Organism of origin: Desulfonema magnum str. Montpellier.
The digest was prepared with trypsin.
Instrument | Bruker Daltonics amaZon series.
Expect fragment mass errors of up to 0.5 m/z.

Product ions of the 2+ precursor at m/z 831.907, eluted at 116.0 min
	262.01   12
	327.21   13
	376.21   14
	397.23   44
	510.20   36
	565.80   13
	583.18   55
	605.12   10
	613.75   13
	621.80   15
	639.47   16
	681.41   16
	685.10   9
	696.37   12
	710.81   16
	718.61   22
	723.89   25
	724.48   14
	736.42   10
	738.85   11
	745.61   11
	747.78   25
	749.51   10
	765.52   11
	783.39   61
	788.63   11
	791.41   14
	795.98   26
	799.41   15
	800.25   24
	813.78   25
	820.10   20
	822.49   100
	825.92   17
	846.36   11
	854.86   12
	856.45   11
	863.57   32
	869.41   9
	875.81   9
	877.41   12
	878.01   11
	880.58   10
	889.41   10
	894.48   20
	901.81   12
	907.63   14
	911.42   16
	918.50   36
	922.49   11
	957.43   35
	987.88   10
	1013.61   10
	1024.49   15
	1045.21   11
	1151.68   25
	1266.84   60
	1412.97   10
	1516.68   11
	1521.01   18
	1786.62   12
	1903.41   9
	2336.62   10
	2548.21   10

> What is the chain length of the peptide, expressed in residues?
Its length is 15 residues.

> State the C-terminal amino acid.
Lysine (K).

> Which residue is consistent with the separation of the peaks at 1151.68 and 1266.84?
Delta = 115.16; match: aspartate (D) (residue mass 115.03).

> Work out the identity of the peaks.
y3 397.23, y5 583.18, y6 696.37, y7 783.39, y8 911.42, y9 1024.49, y13++ 747.78, b5 510.20, b6 639.47, b8 880.58, b11 1151.68, b12 1266.84, b14 1516.68, y7-H2O 765.52, y8-NH3 894.48, y13-H2O++ 738.85, b8-NH3 863.57, a7 724.48, parent-H2O++ 822.49

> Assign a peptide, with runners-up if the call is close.
APNINELQSLADYSK
Match probability: 0.99

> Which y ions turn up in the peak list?
y3, y5, y6, y7, y8, y9 and y13.

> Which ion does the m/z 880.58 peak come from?
The identity of the m/z 880.58 peak is b8: the first 8 residues (APNINELQ), charge 1+.

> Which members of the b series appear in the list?
b5, b6, b8, b11, b12 and b14.